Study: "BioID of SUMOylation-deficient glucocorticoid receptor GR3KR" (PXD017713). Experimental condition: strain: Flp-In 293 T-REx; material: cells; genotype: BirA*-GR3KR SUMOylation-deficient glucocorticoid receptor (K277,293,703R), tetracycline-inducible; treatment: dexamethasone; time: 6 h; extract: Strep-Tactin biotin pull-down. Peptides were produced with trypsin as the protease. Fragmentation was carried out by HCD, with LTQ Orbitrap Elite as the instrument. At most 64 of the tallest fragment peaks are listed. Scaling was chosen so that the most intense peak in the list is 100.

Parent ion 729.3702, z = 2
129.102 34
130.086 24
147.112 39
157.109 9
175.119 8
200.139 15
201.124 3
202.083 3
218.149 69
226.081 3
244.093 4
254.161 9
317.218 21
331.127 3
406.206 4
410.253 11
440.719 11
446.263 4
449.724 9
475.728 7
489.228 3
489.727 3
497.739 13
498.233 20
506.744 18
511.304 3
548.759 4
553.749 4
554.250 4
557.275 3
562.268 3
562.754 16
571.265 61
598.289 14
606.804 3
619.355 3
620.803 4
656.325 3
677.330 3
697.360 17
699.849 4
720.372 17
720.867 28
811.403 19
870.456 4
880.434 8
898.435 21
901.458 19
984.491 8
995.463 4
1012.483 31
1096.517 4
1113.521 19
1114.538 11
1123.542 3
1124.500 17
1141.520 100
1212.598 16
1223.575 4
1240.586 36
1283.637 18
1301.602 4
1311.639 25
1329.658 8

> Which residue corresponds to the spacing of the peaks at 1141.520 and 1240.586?
The spacing of 99.066 matches valine (V), whose residue mass is 99.068.

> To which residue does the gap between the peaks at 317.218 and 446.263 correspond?
The interval measures 129.045 and matches glutamate (E), residue mass 129.043.

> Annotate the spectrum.
mz,ion
147.112,y1+
218.149,y2+
317.218,y3+
446.263,y4+
254.161,b2+
410.253,b4+
511.304,b5+
697.360,b7+
811.403,b8+
406.206,b8++
898.435,b9+
449.724,b9++
1012.483,b10+
506.744,b10++
1141.520,b11+
571.265,b11++
1240.586,b12+
620.803,b12++
1311.639,b13+
656.325,b13++
129.102,y1-H2O+
130.086,y1-NH3+
200.139,y2-H2O+
201.124,y2-NH3+
1283.637,y13-H2O+
880.434,b9-H2O+
440.719,b9-H2O++
995.463,b10-NH3+
497.739,b10-H2O++
498.233,b10-NH3++
1124.500,b11-NH3+
562.268,b11-H2O++
562.754,b11-NH3++
1223.575,b12-NH3+
984.491,a10+
1212.598,a12+
720.372,precursor-H2O++
720.867,precursor-NH3++
202.083,NS internal
226.081,EN-H2O internal
244.093,EN internal
331.127,ENS internal

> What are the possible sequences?
RPGVTGENSNEVAK (prob. 99%)

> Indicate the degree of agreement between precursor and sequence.
The error is -0.8 ppm relative to the theoretical m/z of 729.3708.

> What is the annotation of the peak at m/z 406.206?
At m/z 406.206 the ion is b8++, which denotes the first 8 residues (RPGVTGEN), charge 2+.

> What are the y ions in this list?
y1, y2, y3 and y4.